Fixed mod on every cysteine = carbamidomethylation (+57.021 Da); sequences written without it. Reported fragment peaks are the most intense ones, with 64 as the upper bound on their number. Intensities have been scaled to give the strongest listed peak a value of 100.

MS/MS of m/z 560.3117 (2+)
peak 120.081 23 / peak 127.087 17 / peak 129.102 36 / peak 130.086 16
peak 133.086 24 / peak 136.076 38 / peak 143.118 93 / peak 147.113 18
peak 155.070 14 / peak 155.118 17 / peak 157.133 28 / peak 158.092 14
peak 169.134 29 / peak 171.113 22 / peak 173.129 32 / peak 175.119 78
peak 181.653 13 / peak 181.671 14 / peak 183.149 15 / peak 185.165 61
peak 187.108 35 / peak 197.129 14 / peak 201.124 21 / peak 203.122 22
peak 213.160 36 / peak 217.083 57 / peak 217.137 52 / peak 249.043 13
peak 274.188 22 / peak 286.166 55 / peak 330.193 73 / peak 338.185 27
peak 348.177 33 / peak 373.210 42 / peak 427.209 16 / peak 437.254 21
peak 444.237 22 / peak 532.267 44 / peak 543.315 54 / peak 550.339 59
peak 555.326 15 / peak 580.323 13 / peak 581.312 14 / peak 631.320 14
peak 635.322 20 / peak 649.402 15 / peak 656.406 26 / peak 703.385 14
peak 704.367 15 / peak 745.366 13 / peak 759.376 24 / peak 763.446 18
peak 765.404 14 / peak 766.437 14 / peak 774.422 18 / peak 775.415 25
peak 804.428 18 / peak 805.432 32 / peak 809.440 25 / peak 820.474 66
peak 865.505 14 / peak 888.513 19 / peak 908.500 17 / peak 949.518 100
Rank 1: AVEGNVLVYR [0.99]
Molecular formula: C50H82N14O15 | Calculated mass: 1118.6084 Da | Error: +0.4 ppm | Bonds covered: 8 of 9 | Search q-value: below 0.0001 | Protein match: Conserved hypothetical membrane protein (Rv1565c, O06625) | Position in protein: 692-701 | Observed mass: 1118.609 Da
Marked peaks: 175.119 y(1); 338.185 y(2); 437.254 y(3); 550.339 y(4); 649.402 y(5); 763.446 y(6); 820.474 y(7); 949.518 y(8); 171.113 b(2); 158.092 y(1)-NH3; 143.118 a(2); 136.076 Y immonium

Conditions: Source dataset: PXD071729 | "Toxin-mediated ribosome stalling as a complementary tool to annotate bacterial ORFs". The sample comes from Mycobacterium tuberculosis H37Rv. Digestion protease: trypsin. The instrument was Orbitrap Eclipse.